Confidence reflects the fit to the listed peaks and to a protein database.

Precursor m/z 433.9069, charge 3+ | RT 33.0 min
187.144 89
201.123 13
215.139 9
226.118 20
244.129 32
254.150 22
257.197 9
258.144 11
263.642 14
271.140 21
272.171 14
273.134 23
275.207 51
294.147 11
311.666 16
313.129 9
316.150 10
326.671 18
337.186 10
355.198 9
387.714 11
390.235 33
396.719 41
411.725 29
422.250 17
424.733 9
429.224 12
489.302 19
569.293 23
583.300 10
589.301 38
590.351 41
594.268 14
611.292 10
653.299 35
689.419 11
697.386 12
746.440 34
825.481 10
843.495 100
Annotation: 254.150 internal-PGV; 257.197 y2-H2O; 258.144 internal-GVT; 271.140 b3; 275.207 y2; 316.150 internal-TVD; 355.198 internal-PGVT; 390.235 y3; 422.250 y8^2; 489.302 y4; 569.293 internal-PGVTVD; 583.300 a6; 590.351 y5; 594.268 b6-NH3; 611.292 b6; 689.419 y6; 746.440 y7; 825.481 y8-H2O; 843.495 y8
Candidates, best first:
1. VGNWPGVTVDKK (confidence 99%)
Modifications: none
Monoisotopic mass: 1298.6983 Da
Precursor error: +0.4 ppm
Matched intensity: 49%
Backbone bonds with an ion: 8 of 11
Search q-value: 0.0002
Observed mass: 1298.699 Da
Residues the ladder does not order: V1-N3

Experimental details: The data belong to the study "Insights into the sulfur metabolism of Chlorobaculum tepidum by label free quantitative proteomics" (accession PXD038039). Sample: Chlorobaculum tepidum TLS. Sample conditions: material: extracellular sulfur globules; time: 40 hours post incubation. Protease used: trypsin. MS/MS fragmentation: HCD.